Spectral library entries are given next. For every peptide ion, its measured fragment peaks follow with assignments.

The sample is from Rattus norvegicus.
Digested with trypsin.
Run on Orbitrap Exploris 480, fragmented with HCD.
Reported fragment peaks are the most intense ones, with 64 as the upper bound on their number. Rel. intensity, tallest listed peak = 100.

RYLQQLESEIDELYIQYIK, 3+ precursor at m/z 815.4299
1147.566; 100 [b9]
689.372; 87 [b5]
827.467; 85 [y6]
1184.619; 61 [y9]
931.492; 58 [b7]
802.462; 54 [b6]
561.312; 51 [b4]
136.075; 41 [imm Y]
405.216; 41 [internal-YLQ]
940.557; 36 [y7]
664.396; 34 [y5]
1018.527; 32 [b8]
551.316; 32 [y4]
423.260; 31 [y3]
120.081; 30
217.082; 29 [internal-ES]
919.462; 24
358.161; 23 [internal-EID]
433.257; 22 [b3]
147.112; 21 [y1]
199.072; 20 [internal-ES-H2O]
731.429; 18
1006.495; 18 [y16++]
242.150; 18 [internal-LQ]
215.140; 17
1069.589; 17 [y8]
1149.605; 16 [b18++]
1504.744; 16 [b12]
159.091; 16
245.077; 16 [internal-DE]
249.163; 16
345.191; 15 [b5++]
534.292; 14 [y4-NH3]
903.501; 14 [a7]
1261.667; 14
907.436; 14
1758.499; 13
176.960; 13
441.201; 13
328.114; 12
235.076; 12
642.335; 12
387.209; 11
197.129; 11
301.661; 10
240.093; 10
292.137; 10
Confidence: 99%

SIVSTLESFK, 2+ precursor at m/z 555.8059
173.129; 100 [a2]
910.487; 96 [y8]
811.421; 90 [y7]
510.261; 32 [y4]
724.388; 31 [y6]
201.123; 30 [b2]
787.371; 30
216.098; 27
641.357; 26
187.107; 25 [internal-VS]
427.221; 23
249.071; 23
579.281; 21
688.299; 21
215.104; 21
1026.550; 19
623.341; 19 [y5]
670.290; 19
381.214; 18 [y3]
788.363; 18
597.291; 17
120.080; 16 [imm F]
696.354; 15
134.044; 14
789.384; 14
616.023; 14
321.181; 14
133.043; 13
144.946; 13
586.820; 13
328.150; 13
314.171; 12
349.387; 12
279.747; 12
215.354; 12
395.063; 12
772.072; 12
221.471; 12
344.176; 12
161.092; 11
Confidence: 99%

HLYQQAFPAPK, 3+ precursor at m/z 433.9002
244.166; 100 [y2]
412.255; 68 [y4]
120.081; 59 [imm F]
559.315; 46
542.271; 42 [b4]
251.150; 37 [b2]
414.213; 35 [b3]
670.332; 31 [b5]
396.203; 27 [b3-H2O]
431.240; 25
741.373; 22 [b6]
630.360; 18 [y6]
110.071; 15 [imm H]
315.203; 15 [y3]
226.155; 14 [y2-H2O]
724.340; 13 [b6-NH3]
223.155; 11 [a2]
129.066; 10
707.315; 10
271.640; 9 [b4++]
147.112; 9 [y1]
129.102; 9 [y1-H2O]
653.303; 7 [b5-NH3]
472.287; 7
240.098; 6
169.096; 6 [internal-PA]
206.632; 6 [y4++]
696.347; 5
713.375; 5 [a6]
257.642; 5
674.366; 5
603.331; 5
141.102; 5 [internal-PA-CO]
280.156; 4
136.075; 4 [imm Y]
628.305; 4
371.189; 4 [b6++]
514.278; 4 [a4]
130.086; 4 [y1-NH3]
525.249; 4 [b4-NH3]
316.167; 3 [internal-AFP]
335.669; 3 [b5++]
245.131; 3
642.336; 3 [a5]
758.418; 3 [y7]
244.198; 3
191.118; 3
541.311; 3
272.174; 3
420.188; 3 [internal-YQQ]
244.133; 2
679.321; 2
217.134; 2
405.220; 2
292.128; 2 [internal-YQ]
418.176; 2
297.192; 2 [y3-H2O]
175.118; 2
515.221; 2
327.160; 2
699.346; 2
585.321; 2
656.361; 2
412.183; 2
Confidence: 99%

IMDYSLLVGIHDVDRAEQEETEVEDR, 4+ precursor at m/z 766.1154
1063.991; 100 [y18++]
1113.525; 69 [y19++]
217.137; 49 [a2]
978.938; 42 [y16++]
169.133; 37
1170.062; 37 [y20++]
461.206; 19
847.410; 17
251.103; 16 [internal-YS]
366.132; 15 [internal-DYS]
348.122; 15 [internal-DYS-H2O]
1270.123; 14 [y22++]
940.116; 14
743.014; 14
910.405; 14 [y15++]
1035.468; 14 [y17++]
852.880; 14 [y14++]
1035.982; 13
780.377; 13 [y20+++]
360.160; 13 [b3]
175.119; 11 [y1]
818.073; 10 [y21+++]
479.219; 10
652.957; 10 [y16+++]
745.837; 10 [y12++]
279.097; 10 [internal-DY]
1227.608; 10
1226.598; 10 [y21++]
245.132; 9 [b2]
1171.576; 9
984.447; 8
984.139; 8
902.109; 8
592.299; 8
847.084; 7 [y22+++]
901.444; 7 [y23+++]
247.074; 6 [internal-MD]
709.661; 6 [y18+++]
939.771; 6 [y24+++]
901.759; 6
346.177; 6
934.123; 6
710.334; 6
201.124; 6 [internal-SL]
1105.511; 6
314.207; 6 [internal-SLL]
934.436; 6
2459.158; 6
290.145; 5 [y2]
853.904; 5
983.457; 5 [y25+++]
1055.974; 5
998.548; 5
118.280; 5
779.461; 5
1261.614; 5 [y22-NH3++]
173.128; 5 [internal-SL-CO]
748.351; 5 [y6]
911.923; 4
223.534; 4
999.071; 4
495.221; 4
163.228; 4
691.373; 4
Confidence: 99%